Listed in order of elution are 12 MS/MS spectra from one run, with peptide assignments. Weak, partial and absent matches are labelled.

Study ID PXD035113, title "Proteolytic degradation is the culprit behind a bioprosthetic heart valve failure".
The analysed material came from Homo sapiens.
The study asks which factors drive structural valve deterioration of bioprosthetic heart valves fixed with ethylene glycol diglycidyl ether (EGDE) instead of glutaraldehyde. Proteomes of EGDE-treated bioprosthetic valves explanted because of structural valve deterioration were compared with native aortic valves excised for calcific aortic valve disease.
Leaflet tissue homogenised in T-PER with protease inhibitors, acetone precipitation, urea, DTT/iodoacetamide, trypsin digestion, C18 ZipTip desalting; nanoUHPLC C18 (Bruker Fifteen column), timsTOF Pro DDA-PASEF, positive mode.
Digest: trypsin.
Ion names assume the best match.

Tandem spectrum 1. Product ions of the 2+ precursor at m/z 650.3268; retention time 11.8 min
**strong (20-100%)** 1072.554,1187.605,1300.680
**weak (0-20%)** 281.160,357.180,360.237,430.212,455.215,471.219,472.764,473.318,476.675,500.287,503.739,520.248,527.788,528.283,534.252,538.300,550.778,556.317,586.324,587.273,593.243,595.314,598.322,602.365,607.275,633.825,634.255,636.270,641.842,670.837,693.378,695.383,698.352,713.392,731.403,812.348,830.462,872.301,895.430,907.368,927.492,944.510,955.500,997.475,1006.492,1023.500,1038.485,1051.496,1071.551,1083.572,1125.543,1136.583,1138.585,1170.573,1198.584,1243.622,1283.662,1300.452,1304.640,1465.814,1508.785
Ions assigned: 556.317 is y_5; 693.378 is y_6 +H; 895.430 is y_8 +DS; 1023.500 is y_9 +Q; 1136.583 is y_10 +L; 520.248 is b_4; 607.275 is b_5 +S; 1125.543 is b_10; 503.739 is y_9-NH3^2
Assignment: YLQDSHGNPLR
Probability: 0.90
Calculated mass: 1298.6367 Da
Intensity explained: 9%
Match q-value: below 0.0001
Probably mixed in: IDQNVEELKGR/2 at m/z 650.85, with 357.180 is b_3; 360.237 is y_3; 471.219 is b_4; 473.318 is y_4; 602.365 is y_5; 731.403 is y_6; 1187.605 is y_10

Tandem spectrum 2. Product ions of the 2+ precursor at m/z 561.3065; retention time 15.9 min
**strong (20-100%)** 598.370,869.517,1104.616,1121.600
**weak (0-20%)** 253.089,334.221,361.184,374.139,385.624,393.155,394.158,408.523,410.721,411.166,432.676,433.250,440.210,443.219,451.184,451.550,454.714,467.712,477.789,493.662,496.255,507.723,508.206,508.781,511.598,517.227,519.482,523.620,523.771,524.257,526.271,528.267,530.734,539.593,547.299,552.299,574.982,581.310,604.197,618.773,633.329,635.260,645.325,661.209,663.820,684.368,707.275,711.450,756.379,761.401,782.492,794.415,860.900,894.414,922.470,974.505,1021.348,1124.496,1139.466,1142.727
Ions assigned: 598.370 is y_5; 711.450 is y_6 +I; 782.492 is y_7 +A; 869.517 is y_8 +S; 253.089 is b_2 +DH; 411.166 is b_4 +SA; 393.155 is b_4-H2O; 552.299 is precursor-H2O^2
Assignment: DHSAIPVINR
Probability: 0.90
Calculated mass: 1120.5989 Da
Intensity explained: 25%
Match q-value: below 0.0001

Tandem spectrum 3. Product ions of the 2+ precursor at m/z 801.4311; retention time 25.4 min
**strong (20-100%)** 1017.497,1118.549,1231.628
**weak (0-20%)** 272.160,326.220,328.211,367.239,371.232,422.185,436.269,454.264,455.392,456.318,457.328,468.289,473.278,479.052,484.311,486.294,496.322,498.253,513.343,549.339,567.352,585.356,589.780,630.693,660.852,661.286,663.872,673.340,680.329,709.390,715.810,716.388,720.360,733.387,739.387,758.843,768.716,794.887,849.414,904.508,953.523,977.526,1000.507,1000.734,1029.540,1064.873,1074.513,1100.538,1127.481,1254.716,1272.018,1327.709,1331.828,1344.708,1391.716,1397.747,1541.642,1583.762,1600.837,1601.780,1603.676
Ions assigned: 720.360 is y_6; 849.414 is y_7 +E; 1017.497 is y_9 +PA; 1118.549 is y_10 +T; 1231.628 is y_11 +L; 1344.708 is y_12 +L; 371.232 is b_4; 484.311 is b_5 +L; 585.356 is b_6 +T; 1100.538 is y_10-H2O; 1327.709 is y_12-NH3; 1397.747 is y_13-H2O; 567.352 is b_6-H2O; 456.318 is a_5; 272.160 is int. SAL
Assignment: VSALLTPAEQTGTWK
Probability: 0.90
Calculated mass: 1600.8461 Da
Intensity explained: 60%
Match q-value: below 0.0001

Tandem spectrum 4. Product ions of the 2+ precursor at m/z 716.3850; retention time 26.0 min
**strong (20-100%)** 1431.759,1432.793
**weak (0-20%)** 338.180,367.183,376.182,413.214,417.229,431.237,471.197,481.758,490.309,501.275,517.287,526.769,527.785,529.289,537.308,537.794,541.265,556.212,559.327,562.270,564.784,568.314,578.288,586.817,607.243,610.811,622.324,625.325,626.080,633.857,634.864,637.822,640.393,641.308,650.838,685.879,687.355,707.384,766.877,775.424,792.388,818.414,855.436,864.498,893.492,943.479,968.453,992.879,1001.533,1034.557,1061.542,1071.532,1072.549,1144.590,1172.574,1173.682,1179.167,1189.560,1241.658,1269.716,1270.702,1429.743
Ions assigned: 864.498 is y_7; 1001.533 is y_8 +H; 501.275 is y_8^2; 634.864 is y_11^2 +PVA; 431.237 is b_4; 943.479 is b_8; 1071.532 is b_9 +Q; 1172.574 is b_10 +T; 527.785 is y_9-H2O^2; 413.214 is b_4-H2O; 578.288 is b_10-NH3^2; 1144.590 is a_10; 707.384 is precursor-H2O^2
Assignment: YPVAHFIDQTLK
Probability: 0.99
Calculated mass: 1430.7558 Da
Intensity explained: 24%
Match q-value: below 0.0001

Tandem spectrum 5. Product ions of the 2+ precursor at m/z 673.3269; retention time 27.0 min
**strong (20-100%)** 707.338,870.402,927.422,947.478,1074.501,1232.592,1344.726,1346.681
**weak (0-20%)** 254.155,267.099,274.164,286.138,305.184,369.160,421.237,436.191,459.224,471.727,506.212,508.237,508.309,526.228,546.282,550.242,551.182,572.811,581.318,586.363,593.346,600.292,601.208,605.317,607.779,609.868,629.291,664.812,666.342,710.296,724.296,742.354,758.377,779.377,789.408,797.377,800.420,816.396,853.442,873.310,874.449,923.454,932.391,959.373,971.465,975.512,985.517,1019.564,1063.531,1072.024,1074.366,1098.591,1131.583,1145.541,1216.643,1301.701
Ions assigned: 305.184 is y_3 +SAK; 707.338 is y_6 +LEC[Carbamidomethyl]; 870.402 is y_7 +Y; 927.422 is y_8 +G; 1074.501 is y_9 +F; 1145.541 is y_10 +A; 607.779 is y_11-H2O^2; 254.155 is b_3-H2O; 664.812 is precursor-NH3^2
Assignment: ISAFGYLEC[Carbamidomethyl]SAK
Probability: 0.99
Calculated mass: 1344.6384 Da
Intensity explained: 27%
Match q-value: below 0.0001

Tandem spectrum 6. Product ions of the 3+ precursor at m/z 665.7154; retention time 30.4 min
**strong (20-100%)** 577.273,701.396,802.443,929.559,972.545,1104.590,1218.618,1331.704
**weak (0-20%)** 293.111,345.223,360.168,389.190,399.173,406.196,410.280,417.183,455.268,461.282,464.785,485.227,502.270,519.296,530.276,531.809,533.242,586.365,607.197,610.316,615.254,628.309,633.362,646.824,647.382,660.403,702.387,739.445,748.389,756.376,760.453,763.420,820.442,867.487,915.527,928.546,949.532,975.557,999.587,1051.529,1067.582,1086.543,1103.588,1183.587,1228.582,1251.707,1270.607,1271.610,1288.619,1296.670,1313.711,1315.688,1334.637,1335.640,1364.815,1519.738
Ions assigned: 519.296 is y_5; 647.382 is y_6 +K; 928.546 is y_9 +PAL; 464.785 is y_9^2; 999.587 is y_10 +A; 633.362 is b_5; 1067.582 is b_9; 502.270 is b_4-H2O; 1218.618 is b_11-NH3; 1331.704 is b_12-NH3; 406.196 is int. EYI; 410.280 is int. PALK
Assignment: VKEYILSYAPALKPFGAK
Probability: 0.90
Calculated mass: 1994.1241 Da
Intensity explained: 22%
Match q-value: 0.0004
Probably mixed in: LNMGITDLQGLR/2 at m/z 665.86, with 345.223 is y_3; 586.365 is y_5; 701.396 is y_6; 802.443 is y_7; 915.527 is y_8; 972.545 is y_9; 1103.588 is y_10

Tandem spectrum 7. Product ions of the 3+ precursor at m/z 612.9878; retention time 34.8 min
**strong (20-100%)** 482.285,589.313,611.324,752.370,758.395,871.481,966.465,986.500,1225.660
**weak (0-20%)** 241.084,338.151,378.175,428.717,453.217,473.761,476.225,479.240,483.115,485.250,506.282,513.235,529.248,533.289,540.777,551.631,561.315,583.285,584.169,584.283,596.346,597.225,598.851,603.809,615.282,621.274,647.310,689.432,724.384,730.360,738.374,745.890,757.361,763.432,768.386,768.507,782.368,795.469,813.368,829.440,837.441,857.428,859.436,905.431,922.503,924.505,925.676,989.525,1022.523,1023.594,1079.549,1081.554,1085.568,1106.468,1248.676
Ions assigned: 482.285 is y_4; 611.324 is y_5 +E; 758.395 is y_6 +F; 871.481 is y_7 +I; 986.500 is y_8 +D; 1085.568 is y_9 +V; 476.225 is b_4; 589.313 is b_5 +I; 752.370 is b_6 +Y; 966.465 is b_8 +VD; 1079.549 is b_9 +I; 485.250 is y_8-NH3^2; 745.890 is y_12-H2O^2; 561.315 is a_5
Assignment: RGDFIYVDIFEGHLR
Probability: 0.90
Calculated mass: 1835.9319 Da
Intensity explained: 58%
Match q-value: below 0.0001

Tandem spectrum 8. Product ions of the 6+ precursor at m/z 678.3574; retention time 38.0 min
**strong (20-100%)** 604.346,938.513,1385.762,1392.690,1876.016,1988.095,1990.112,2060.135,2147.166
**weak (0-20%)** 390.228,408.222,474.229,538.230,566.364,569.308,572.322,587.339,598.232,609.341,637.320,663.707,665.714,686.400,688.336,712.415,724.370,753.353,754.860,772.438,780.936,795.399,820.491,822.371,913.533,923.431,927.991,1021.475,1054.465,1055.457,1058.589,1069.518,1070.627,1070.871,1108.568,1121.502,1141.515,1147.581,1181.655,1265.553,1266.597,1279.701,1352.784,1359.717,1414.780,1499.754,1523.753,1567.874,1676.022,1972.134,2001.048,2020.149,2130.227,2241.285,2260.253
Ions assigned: 408.222 is y_3 +NFK; 604.346 is y_5 +PV; 1352.784 is y_11; 712.415 is y_12^2 +A; 780.936 is y_13^2 +H; 1876.016 is y_16 +SDL; 938.513 is y_16^2; 663.707 is y_17^3 +L; 2060.135 is y_18 +A; 2147.166 is y_19 +S; 2260.253 is y_20 +L; 1070.871 is y_29^3; 1392.690 is b_14; 772.438 is y_13-NH3^2; 688.336 is b_14-NH3^2; 753.353 is b_15-H2O^2
Assignment: VADALTNAVAHVDDMPNALSALSDLHAHKLRVDPVNFK
Probability: 0.90
Calculated mass: 4064.0902 Da
Intensity explained: 45%
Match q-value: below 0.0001

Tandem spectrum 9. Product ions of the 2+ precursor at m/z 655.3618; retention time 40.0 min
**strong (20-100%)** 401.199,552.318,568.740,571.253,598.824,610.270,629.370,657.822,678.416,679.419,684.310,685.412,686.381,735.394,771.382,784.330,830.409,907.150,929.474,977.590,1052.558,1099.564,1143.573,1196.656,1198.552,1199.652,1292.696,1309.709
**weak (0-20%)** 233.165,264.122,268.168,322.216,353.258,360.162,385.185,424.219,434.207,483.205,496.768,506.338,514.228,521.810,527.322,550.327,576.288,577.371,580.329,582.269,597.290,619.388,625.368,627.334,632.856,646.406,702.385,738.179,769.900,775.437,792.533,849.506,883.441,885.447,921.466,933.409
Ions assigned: 830.409 is y_6; 929.474 is y_7 +V; 1099.564 is y_9 +GL; 1196.656 is y_10 +P; 598.824 is y_10^2; 268.168 is b_3 +LPG
Assignment: LPGLVFLYMEK
Probability: 0.65
Lower-ranked matches: GSSTWLTAFVLK, probability 0.10
The fragments do not clearly separate these candidates.

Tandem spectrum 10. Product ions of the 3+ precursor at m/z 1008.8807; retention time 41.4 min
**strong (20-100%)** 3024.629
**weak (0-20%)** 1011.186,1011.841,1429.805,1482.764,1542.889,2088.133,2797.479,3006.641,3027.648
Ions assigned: 1482.764 is y_14; 1429.805 is b_13; 1542.889 is b_14 +L; 2088.133 is b_19; 3024.629 is precursor
Assignment: LLSHC[Carbamidomethyl]LLVTLAAHLPAEFTPAVHASLDK
Probability: 0.60

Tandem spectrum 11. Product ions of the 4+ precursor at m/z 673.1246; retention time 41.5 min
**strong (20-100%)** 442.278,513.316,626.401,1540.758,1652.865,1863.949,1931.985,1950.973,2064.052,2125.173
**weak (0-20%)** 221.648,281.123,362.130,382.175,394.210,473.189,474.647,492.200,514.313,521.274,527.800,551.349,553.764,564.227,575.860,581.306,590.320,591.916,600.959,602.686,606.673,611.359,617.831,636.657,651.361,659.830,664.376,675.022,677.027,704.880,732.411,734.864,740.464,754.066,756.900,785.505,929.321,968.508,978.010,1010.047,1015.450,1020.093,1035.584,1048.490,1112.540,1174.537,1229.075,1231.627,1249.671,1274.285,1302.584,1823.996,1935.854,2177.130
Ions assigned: 442.278 is y_4; 513.316 is y_5 +A; 626.401 is y_6 +L; 575.860 is y_11^2; 611.359 is y_12^2 +A; 734.864 is b_12^2; 1652.865 is b_14 +AL; 1863.949 is b_16 +PN; 1950.973 is b_17 +S; 2064.052 is b_18 +L; 2177.130 is b_19 +L; 1020.093 is y_19-H2O^2; 1249.671 is b_23-NH3^2
Assignment: AFWLDVSHNRLEALPNSLLAPLGR
Probability: 0.90
Calculated mass: 2688.4500 Da
Intensity explained: 48%
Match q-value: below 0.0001

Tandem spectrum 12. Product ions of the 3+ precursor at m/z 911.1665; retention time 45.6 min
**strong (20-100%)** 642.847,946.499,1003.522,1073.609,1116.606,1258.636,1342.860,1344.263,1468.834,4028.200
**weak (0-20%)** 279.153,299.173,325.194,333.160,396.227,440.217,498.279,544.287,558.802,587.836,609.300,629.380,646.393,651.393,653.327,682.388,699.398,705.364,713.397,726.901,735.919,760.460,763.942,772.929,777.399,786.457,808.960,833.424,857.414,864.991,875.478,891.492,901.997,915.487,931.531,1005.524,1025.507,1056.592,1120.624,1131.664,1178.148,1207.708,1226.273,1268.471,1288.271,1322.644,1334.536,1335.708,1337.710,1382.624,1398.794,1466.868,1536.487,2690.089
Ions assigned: 705.364 is y_6; 946.499 is y_9 +GLA; 1003.522 is y_10 +G; 1116.606 is y_11 +I; 558.802 is y_11^2; 646.393 is b_6; 1073.609 is b_11; 699.398 is b_14^2 +PIN; 1468.834 is b_15 +A; 864.991 is b_17^2 +FI; 1178.148 is b_24^2; 1056.592 is b_11-NH3; 299.173 is int. INA; 396.227 is int. APIN
Assignment: KLAYVAAGDLAPINAFIGGLAAQEVMK
Probability: 0.90
Calculated mass: 2730.4779 Da
Intensity explained: 38%
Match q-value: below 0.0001